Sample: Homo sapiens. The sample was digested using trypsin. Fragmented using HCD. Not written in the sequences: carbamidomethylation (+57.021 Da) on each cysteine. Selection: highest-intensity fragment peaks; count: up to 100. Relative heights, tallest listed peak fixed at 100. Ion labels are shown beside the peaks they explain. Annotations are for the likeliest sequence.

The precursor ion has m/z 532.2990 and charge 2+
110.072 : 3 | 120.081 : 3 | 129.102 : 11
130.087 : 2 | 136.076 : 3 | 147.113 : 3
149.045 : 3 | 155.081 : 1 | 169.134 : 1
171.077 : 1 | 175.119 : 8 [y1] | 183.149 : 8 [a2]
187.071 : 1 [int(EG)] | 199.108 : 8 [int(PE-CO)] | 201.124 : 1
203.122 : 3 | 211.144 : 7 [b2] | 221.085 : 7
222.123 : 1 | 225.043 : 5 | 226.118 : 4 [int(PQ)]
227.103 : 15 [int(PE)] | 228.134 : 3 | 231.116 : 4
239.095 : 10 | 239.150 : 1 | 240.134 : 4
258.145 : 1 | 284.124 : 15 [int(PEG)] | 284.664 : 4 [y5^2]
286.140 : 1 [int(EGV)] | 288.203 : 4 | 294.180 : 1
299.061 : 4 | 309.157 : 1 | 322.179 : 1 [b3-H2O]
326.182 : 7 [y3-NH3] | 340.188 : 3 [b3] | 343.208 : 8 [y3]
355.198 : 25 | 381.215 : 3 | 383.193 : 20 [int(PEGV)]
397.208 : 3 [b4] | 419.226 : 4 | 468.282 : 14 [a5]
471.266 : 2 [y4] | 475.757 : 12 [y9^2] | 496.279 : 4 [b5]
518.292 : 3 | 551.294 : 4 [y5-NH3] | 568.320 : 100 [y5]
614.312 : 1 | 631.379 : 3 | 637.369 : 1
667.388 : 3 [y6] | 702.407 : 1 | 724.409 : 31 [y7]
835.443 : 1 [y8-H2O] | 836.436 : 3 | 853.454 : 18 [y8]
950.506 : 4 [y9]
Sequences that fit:
1. LPEGVPQPAR - 0.99
Share of listed intensity explained: 71%; Protein: Kelch-like protein 20 (KLHL20, Q9Y2M5); Protein positions: 33-42; Taxon: Homo sapiens; Observed mass: 1062.583 Da; Residues whose order the peaks leave open: P8-A9